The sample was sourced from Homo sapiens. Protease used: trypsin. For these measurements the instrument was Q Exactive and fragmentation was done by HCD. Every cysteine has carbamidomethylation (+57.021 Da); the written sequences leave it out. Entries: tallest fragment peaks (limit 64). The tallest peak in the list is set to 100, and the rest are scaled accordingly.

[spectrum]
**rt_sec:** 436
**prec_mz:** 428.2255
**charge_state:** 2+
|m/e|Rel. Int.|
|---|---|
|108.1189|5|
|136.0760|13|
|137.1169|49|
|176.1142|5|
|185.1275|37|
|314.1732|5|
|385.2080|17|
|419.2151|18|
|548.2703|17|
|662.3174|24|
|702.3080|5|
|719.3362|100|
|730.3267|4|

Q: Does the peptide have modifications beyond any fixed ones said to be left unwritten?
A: Yes, it bears a heavy SILAC label on K1 and a heavy SILAC label on R7.

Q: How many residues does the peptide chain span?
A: The peptide has 7 residues.

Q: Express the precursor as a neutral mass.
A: Using (m/z − 1.00728) × 2, the mass is 854.436 Da.

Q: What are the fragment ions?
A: 719.3362 [y6], 185.1275 [y1], 662.3174 [y5], 385.2080 [y3], 548.2703 [y4], 136.0760 [immonium Y], 702.3080 [y6-NH3], 314.1732 [y2]

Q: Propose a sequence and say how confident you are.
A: K[Label:13C(6)15N(2)]GNYAER[Label:13C(6)15N(4)] - 99%

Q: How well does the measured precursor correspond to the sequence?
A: Using the theoretical m/z of 428.2255, one obtains an error of -0.1 ppm.

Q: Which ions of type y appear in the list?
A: y1, y2, y3, y4, y5 and y6.

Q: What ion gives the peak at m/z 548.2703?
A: m/z 548.2703 is identified as y4, representing the last 4 residues (YAER), charge 1+.